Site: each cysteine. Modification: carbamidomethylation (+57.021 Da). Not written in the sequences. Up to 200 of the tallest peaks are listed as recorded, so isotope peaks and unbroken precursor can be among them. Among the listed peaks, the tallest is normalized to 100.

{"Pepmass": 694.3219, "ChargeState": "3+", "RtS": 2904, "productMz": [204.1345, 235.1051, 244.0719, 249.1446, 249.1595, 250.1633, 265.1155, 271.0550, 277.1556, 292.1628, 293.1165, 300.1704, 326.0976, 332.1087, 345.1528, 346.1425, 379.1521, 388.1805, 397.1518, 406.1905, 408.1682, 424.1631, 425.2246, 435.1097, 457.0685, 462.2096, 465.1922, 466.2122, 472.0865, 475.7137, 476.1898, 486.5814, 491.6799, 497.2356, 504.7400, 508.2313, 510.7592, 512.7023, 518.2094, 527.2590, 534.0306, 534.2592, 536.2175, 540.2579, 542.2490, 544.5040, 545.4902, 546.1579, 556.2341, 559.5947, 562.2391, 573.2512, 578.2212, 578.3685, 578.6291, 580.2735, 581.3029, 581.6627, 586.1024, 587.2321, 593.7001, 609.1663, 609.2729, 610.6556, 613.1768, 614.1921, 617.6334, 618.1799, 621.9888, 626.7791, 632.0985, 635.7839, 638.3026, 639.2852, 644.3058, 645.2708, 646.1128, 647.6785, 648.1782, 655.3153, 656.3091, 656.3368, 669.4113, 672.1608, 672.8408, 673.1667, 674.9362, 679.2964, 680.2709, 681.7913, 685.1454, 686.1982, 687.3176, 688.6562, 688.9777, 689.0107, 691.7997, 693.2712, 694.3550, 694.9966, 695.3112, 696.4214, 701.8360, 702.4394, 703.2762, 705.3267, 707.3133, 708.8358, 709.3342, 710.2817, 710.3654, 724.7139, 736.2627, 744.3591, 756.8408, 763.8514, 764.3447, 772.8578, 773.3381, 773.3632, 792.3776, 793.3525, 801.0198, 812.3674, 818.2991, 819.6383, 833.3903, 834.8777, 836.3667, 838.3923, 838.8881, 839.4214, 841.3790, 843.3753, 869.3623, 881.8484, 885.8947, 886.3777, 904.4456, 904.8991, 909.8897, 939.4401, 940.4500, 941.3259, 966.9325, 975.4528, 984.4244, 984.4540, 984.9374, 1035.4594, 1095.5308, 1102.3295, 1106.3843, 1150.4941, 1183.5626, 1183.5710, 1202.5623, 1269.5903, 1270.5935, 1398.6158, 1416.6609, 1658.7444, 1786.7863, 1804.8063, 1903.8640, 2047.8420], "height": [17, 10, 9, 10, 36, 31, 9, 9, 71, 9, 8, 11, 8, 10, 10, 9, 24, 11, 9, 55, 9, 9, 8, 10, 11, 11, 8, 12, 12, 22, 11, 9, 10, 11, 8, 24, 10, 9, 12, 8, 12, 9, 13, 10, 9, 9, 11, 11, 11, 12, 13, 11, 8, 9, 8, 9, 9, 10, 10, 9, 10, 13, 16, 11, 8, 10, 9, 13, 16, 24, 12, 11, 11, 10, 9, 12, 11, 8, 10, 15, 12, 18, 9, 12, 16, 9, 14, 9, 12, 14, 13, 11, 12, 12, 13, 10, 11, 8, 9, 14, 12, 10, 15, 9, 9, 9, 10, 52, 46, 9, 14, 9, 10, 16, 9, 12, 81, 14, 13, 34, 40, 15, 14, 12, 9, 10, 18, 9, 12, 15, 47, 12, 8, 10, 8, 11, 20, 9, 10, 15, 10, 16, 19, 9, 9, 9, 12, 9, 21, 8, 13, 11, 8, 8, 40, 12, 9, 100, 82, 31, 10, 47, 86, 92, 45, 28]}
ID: LYEMQFSSGVFHQNHEK (near certain)
Mods: none
Mass error: -1.6 ppm
Share of listed intensity explained: 37%
Neutral mass: 2079.944 Da
Order not shown by the fragments: G9-V10, H15-K17
Peak assignments: y11 1269.5903, y15 1804.8063, y15-H2O 1786.7863, y11 M+1 1270.5935, y13-NH3++ 764.3447, b2 277.1556, b3 406.1905, y12++ 708.8358, y14-NH3 1658.7444, y12++ M+1 709.3342, y6 792.3776, a2 249.1595, y11-NH3++ 626.7791, y7 939.4401, y14++ 838.3923, y5 655.3153, y13++ 772.8578, y9 1095.5308, int(EMQF) 536.2175, y16++ 984.4244, y13-H2O++ 763.8514, b6 812.3674, parent-NH3+++ 688.6562, b3-H2O 388.1805, y8-H2O++ 510.7592, y12 1416.6609, int(FS) 235.1051, b14++ 834.8777, b12-NH3++ 705.3267, y4 527.2590

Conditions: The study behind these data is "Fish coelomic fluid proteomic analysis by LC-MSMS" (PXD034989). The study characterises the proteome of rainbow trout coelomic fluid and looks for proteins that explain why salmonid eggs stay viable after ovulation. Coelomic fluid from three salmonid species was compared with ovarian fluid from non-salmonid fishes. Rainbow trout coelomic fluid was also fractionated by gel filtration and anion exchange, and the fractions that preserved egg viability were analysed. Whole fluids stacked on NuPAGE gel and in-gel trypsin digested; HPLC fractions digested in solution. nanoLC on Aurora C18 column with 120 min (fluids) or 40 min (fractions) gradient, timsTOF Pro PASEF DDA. The digesting enzyme was trypsin. Data were collected on timsTOF Pro.